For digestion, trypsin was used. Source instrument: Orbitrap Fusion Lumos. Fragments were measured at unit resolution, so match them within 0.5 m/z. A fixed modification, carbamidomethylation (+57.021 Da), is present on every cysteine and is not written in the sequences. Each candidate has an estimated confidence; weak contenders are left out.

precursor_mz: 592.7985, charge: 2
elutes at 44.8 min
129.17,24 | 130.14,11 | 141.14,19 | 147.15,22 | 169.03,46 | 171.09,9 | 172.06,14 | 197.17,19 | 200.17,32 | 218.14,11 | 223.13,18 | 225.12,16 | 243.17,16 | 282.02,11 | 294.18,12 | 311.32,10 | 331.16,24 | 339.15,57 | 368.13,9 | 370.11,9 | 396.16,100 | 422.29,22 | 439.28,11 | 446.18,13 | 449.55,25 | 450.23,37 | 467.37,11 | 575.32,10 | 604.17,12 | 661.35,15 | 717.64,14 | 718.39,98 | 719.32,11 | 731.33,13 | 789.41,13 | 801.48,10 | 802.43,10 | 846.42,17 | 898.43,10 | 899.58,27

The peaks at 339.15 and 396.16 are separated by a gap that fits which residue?
Gap of 57.01 observed, consistent with residue mass 57.02 for glycine (G).

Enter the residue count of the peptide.
It has 13 residues.

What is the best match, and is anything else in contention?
{"[-17.0265]-QLNGAGGSADLAK": 0.99}

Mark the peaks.
m/z 129.17: y1-H2O
m/z 147.15: y1
m/z 197.17: a2
m/z 200.17: y2-H2O
m/z 218.14: y2
m/z 225.12: b2
m/z 331.16: y3 or y7++
m/z 339.15: b3
m/z 368.13: a4
m/z 396.16: b4
m/z 439.28: a5
m/z 446.18: y4
m/z 450.23: b5-NH3
m/z 661.35: y7
m/z 718.39: y8
m/z 719.32: y8 iso1
m/z 789.41: y9
m/z 846.42: y10